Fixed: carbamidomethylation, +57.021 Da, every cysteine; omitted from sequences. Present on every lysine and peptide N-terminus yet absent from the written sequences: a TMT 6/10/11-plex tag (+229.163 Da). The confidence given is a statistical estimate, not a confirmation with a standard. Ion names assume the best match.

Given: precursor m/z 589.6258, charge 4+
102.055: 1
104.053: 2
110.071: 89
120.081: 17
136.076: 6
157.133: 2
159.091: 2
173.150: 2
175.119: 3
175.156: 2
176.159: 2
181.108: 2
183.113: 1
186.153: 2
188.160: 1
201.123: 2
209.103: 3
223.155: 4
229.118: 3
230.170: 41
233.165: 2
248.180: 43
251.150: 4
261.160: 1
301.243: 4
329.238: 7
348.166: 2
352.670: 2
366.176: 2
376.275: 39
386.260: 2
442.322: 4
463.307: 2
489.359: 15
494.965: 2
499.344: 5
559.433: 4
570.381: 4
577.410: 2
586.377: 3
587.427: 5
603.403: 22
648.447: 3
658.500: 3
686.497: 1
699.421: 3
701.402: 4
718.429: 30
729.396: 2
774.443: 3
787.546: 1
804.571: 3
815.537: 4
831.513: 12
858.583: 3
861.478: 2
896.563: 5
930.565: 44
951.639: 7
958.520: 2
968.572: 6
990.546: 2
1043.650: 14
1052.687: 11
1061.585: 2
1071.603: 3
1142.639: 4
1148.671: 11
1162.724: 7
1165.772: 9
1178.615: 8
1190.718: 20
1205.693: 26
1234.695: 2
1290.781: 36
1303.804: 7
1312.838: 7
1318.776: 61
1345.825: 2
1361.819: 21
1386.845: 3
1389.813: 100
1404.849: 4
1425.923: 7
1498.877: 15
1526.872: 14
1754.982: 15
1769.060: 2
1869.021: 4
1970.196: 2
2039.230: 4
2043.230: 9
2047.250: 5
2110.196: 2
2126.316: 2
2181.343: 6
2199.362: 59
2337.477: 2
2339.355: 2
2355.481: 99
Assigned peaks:
y1 +K 376.275
y3 +AK 804.571
y4 +F 951.639
y5 +T 1052.687
y6 +L 1165.772
y7 +F 1312.838
y8 +L 1425.923
y11 +VED 1769.060
b1 +K 587.427
b2 +V 686.497
b3 +E 815.537
b4 +D 930.565
b5 +L 1043.650
b6 +F 1190.718
b7 +L 1303.804
b8 +T 1404.849
b8-H2O 1386.845
a1 559.433
a2 658.500
a3 787.546
a6 1162.724
precursor 2355.481
imm. E 102.055
imm. F 120.081
cleaved tag 230.170
Ranked matches:
1. KVEDLFLTFAKK 0.99
PTMs: only the fixed ones; Chemical formula: C101[13C]16H191N19[15N]4O26; Theoretical neutral mass: 2354.4749 Da; Intensity explained: 32%; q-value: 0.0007; Taxon: Homo sapiens; Order not fixed by the main ion series: A10-K11

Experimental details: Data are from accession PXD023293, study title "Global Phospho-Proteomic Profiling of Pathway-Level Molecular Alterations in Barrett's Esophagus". The sample comes from Homo sapiens. Experimental condition: material: esophageal biopsy; multiplexed: Barrett's esophagus, paired adjacent normal and non-Barrett's control biopsies. Protease for the digest: trypsin. Analysis was carried out on Q Exactive HF-X. Fragment peaks have been charge-reduced to 1+ wherever their charge could be determined.